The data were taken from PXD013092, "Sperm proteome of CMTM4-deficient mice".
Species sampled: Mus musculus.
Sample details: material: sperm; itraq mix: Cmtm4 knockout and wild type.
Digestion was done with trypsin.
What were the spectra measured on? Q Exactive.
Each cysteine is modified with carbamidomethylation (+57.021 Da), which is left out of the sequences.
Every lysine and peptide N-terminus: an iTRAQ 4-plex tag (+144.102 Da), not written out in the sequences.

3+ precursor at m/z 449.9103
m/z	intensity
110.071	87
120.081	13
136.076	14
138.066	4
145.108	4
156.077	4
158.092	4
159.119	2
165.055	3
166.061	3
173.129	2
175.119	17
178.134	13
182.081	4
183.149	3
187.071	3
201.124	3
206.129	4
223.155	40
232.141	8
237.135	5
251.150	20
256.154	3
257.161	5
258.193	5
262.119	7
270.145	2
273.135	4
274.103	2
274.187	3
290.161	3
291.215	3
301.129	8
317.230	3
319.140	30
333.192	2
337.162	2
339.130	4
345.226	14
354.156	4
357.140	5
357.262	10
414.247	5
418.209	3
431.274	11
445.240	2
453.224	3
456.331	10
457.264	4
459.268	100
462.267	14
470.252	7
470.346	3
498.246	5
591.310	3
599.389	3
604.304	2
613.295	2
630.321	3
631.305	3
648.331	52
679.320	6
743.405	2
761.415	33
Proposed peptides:
1. SINPLGGFVHY, 99%
Chemical formula: C61[13C]3H94N15[15N]O16
Calculated mass: 1346.7105 Da
Intensity explained: 48%
Neutral mass: 1346.709 Da
Peptide ends: one end was not made by the enzyme
Peak identities: y1 182.08 | y2 319.14 | y3 418.21 | y6 679.32 | b1 232.14 | b2 345.23 | b3 459.27 | y2-18 301.13 | a2 317.23 | a3 431.27 | internal-VH 237.14 | internal-GGF 262.12 | Imm-H 110.07 | Imm-F 120.08 | Imm-Y 136.08 | whole tag 145.11